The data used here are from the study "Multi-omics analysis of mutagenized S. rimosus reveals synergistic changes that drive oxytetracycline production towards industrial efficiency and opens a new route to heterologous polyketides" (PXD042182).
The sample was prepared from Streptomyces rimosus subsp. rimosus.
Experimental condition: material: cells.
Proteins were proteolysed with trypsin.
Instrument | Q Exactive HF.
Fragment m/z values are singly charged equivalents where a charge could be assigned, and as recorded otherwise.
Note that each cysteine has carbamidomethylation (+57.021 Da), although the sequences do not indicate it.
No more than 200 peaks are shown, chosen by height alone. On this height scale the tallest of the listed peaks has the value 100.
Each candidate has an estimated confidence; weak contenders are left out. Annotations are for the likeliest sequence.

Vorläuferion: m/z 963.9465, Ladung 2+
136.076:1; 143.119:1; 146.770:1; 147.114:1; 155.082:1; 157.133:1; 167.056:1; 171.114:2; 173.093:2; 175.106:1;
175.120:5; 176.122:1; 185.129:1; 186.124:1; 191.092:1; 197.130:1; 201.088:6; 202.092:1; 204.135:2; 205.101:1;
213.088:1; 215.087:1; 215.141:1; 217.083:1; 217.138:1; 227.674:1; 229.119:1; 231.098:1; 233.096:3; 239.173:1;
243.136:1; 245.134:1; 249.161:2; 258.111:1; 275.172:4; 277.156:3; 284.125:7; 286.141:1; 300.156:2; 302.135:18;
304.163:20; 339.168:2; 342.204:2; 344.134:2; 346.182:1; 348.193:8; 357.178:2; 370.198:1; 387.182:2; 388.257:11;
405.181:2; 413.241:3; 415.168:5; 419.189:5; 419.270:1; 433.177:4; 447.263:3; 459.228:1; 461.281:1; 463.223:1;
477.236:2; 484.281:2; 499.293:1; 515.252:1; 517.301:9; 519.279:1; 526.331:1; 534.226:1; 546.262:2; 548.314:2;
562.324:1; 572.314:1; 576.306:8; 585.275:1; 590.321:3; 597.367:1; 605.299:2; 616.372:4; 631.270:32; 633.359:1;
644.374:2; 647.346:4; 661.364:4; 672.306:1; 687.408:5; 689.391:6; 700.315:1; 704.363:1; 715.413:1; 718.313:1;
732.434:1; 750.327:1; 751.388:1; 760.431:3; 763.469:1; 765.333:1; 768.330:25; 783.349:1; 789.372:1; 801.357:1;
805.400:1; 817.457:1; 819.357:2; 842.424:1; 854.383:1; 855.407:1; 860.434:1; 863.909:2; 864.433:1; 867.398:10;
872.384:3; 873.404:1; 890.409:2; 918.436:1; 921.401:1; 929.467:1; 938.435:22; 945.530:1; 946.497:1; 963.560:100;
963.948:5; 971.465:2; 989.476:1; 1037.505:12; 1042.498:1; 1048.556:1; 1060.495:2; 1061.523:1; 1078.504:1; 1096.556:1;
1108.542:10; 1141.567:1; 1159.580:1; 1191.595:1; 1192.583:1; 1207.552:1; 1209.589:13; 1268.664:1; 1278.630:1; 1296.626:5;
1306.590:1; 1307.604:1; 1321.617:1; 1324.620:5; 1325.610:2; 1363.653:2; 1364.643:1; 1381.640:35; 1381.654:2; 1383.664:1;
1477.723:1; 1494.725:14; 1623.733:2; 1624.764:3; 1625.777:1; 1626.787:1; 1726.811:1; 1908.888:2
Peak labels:
- y1, 175.120
- y2, 304.163
- y3, 419.189
- y5, 631.270
- y6, 768.330
- y7, 867.398
- y8, 938.435
- y9, 1037.505
- y10, 1108.542
- y11, 1209.589
- y11 2+, 605.299
- y12, 1324.620
- y13, 1381.640
- y14, 1494.725
- y16, 1726.811
- y16 2+, 863.909
- b2, 201.088
- b3, 302.135
- b4, 433.177
- b5, 546.262
- b7, 718.313
- b8, 819.357
- b11, 1060.495
- b12, 1159.580
- b13, 1296.626
- b16, 1623.733
- y8-NH3, 921.401
- b3-H2O, 284.125
- b4-H2O, 415.168
- b6-H2O, 585.275
- b9-H2O, 872.384
- b11-H2O, 1042.498
- b12-H2O, 1141.567
- b13-H2O, 1278.630
- a2, 173.093
- a4, 405.181
- precursor 2+, 963.948
- int. LG-CO, 143.119
- int. LG, 171.114
- int. TM-CO, 205.101
- int. PD, 213.088
- int. TM-H2O, 215.087
- int. DT, 217.083
- int. ML-CO, 217.138
- int. ET, 231.098
- int. TM, 233.096
- int. ML, 245.134
- int. LGD, 286.141
- int. TML, 346.182
- y1 isotope, 176.122
- b2 isotope, 202.092
Top hit: AETMLGDTAVAVHPDDER
How sure: 0.99
Elemental formula: C79H127N23O31S
Monoisotopic mass: 1925.8789 Da
Error: -0.2 ppm
Bonds covered: 15 of 17
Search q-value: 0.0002
Protein: Valine--tRNA ligase (valS, A0ABY3Z8G7)
Residues: 235-252
Organism: Streptomyces rimosus
Neutral mass: 1925.878 Da
Order not fixed by the main ion series: A1-E2, P14-D15